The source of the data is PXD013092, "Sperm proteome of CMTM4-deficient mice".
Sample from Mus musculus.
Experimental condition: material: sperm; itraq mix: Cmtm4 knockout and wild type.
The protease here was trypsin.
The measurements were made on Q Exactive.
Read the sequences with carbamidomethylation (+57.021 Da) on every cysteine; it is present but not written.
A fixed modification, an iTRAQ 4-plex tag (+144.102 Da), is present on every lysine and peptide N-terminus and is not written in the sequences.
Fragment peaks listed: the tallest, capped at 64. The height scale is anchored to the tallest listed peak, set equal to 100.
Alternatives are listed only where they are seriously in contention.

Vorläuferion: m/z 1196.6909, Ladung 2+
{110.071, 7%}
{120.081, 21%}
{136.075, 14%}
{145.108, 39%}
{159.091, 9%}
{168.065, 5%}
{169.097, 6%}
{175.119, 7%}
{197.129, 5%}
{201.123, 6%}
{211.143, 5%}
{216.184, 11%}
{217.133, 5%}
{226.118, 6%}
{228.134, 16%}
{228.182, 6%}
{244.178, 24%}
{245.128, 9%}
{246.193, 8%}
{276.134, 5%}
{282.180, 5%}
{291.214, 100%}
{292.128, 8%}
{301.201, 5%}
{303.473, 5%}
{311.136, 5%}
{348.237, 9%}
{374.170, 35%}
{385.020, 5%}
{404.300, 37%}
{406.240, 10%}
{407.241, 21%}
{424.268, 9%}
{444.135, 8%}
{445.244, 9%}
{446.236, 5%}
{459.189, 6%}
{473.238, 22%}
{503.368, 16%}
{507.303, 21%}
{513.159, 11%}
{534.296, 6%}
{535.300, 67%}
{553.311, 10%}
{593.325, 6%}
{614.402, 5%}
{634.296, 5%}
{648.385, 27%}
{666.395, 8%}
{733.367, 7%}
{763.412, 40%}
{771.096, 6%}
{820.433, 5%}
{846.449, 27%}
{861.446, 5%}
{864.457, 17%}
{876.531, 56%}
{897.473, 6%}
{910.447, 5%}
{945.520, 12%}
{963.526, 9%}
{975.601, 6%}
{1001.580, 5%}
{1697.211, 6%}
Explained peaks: [(291.214, "y1 +K"), (404.300, "y2 +I"), (503.368, "y3 +V"), (876.531, "y6 +PFE"), (975.601, "y7 +V"), (244.178, "b1 +V"), (407.241, "b2 +Y"), (535.300, "b3 +Q"), (648.385, "b4 +I"), (763.412, "b5 +D"), (864.457, "b6 +T"), (963.526, "b7 +V"), (614.402, "y4-H2O"), (846.449, "b6-H2O"), (945.520, "b7-H2O"), (216.184, "a1"), (507.303, "a3"), (197.129, "internal VP"), (201.123, "internal TV"), (217.133, "internal PF-CO"), (228.134, "internal IN"), (245.128, "internal PF"), (292.128, "internal YQ"), (374.170, "internal PFE"), (473.238, "internal VPFE"), (120.081, "F immonium"), (136.075, "Y immonium"), (145.108, "tag ion")]
Proposed peptide: VYQIDTVINLNVPFEVIK [near certain]
Theoretical neutral mass: 2391.3657 Da
Mass error: +0.6 ppm
Intensity explained: 74%
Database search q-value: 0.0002
From protein: GTP:AMP phosphotransferase AK3, mitochondrial (Ak3, Q9WTP7)
Protein's organism: Mus musculus